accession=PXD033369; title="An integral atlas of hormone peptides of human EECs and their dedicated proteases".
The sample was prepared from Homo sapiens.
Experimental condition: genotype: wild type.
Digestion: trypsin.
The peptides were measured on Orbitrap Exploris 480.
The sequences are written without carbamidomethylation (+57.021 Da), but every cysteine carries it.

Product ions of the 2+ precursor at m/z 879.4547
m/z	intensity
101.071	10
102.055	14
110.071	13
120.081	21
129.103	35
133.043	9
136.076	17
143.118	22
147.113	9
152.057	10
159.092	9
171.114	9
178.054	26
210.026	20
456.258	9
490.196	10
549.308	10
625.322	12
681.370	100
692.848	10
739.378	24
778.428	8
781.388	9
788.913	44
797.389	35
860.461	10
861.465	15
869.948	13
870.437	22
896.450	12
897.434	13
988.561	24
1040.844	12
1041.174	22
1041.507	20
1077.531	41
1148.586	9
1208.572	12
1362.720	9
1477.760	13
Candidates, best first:
  GERLPQPPICTIDVY, probability 99%
Mods: only the fixed ones
Molecular formula: C78H124N20O24S
Matched intensity: 51%
Bond coverage: 9 of 14
Termini: one end was not made by the enzyme
Stretches of unproven order: G1-L4, P5-Q6, P8-I9
Labelled peaks: 101.071 is Imm-Q, 102.055 is Imm-E, 133.043 is Imm-C(cam), 136.076 is Imm-Y, 456.258 is b4, 490.196 is internal-CTID, 625.322 is b11²⁺, 681.370 is b6, 739.378 is b13²⁺, 778.428 is b7, 788.913 is b14²⁺, 870.437 is p-H2O²⁺, 988.561 is b9, 1077.531 is y9, 1148.586 is b10, 1362.720 is b12, 1477.760 is b13